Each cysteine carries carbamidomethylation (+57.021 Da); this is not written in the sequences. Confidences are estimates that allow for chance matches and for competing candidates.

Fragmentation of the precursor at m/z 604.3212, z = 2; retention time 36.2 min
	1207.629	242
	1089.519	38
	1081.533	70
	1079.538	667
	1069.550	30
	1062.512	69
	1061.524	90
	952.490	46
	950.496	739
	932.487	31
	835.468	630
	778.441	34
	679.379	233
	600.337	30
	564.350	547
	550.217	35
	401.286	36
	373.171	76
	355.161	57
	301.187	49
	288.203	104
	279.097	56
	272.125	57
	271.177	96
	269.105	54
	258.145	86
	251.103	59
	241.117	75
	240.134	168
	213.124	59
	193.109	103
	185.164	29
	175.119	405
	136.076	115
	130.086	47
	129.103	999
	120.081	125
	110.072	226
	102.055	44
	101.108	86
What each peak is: {"y1 +R": 175.12, "y2 +L": 288.20, "y3 +I": 401.29, "y4 +Y": 564.35, "y5 +D": 679.38, "y6 +V": 778.44, "y7 +G": 835.47, "y8 +D": 950.50, "y9 +E": 1079.54, "b2 +KE": 258.15, "b3 +D": 373.17, "y2-NH3": 271.18, "y8-H2O": 932.49, "y9-H2O": 1061.52, "y9-NH3": 1062.51, "b2-H2O": 240.13, "b2-NH3": 241.12, "b3-H2O": 355.16, "a1": 101.11, "precursor": 1207.63, "DY-CO internal": 251.10, "DGV internal": 272.13, "DY internal": 279.10, "imm E": 102.06, "imm Y": 136.08}
Suggested sequence: KEDGVDYILR
P(correct): 0.99
Also possible: -
Mods: none
Calculated monoisotopic mass: 1206.6245 Da
Intensity explained: 71%
Cleavages seen: 9 of 9
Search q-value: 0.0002
Measured neutral mass: 1206.628 Da
Stretches of unproven order: none

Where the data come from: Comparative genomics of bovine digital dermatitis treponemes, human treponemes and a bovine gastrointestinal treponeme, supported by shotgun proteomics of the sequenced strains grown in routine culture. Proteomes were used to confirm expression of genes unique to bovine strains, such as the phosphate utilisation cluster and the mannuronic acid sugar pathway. The sample: organism: Treponema pedis; material: cell pellet. Proteins were proteolysed with trypsin. The instrument used was Q Exactive.